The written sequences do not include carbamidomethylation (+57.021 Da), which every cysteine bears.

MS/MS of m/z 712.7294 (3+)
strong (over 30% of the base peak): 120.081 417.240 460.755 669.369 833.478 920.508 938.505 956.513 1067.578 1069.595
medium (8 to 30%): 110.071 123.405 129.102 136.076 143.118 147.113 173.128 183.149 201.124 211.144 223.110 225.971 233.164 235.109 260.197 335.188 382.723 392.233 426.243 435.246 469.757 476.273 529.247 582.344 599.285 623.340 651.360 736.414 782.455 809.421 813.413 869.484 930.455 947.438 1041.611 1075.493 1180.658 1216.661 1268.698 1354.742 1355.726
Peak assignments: 147.113: y1+, 260.197: y2+, 476.273: y4+, 623.340: y5+, 736.414: y6+, 833.478: y7+, 417.240: y7++, 920.508: y8+, 460.755: y8++, 1067.578: y9+, 1180.658: y10+, 1354.742: y12+, 582.344: b5+, 669.369: b6+, 335.188: b6++, 782.455: b7+, 869.484: b8+, 435.246: b8++, 956.513: b9+, 1069.595: b10+, 1216.661: b11+, 129.102: y1-H2O+, 651.360: b6-H2O+, 382.723: b7-H2O++, 426.243: b8-H2O++, 938.505: b9-H2O+, 469.757: b9-H2O++, 1041.611: a10+, 173.128: internal LS-CO, 183.149: internal PL-CO, 201.124: internal LS, 211.144: internal PL, 235.109: internal FS, 120.081: imm. F
Top candidate: RPLSQSLSSIFSPLFSELK 99%
Chemical formula: C98H158N24O29; Theoretical neutral mass: 2135.1627 Da; Error: +1.7 ppm; Explained intensity: 80%; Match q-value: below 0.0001; Precursor neutral mass: 2135.166 Da; Residues whose order the peaks leave open: R1-Q5, S16-E17

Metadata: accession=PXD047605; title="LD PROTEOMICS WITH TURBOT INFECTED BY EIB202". The sample comes from Scophthalmus maximus. Recorded for this sample: material: liver lipid droplets; time: 48 hours post-injection; treatment: PBS injection (control). The digest was prepared with trypsin. For these measurements the instrument was Q Exactive HF and fragmentation was done by HCD.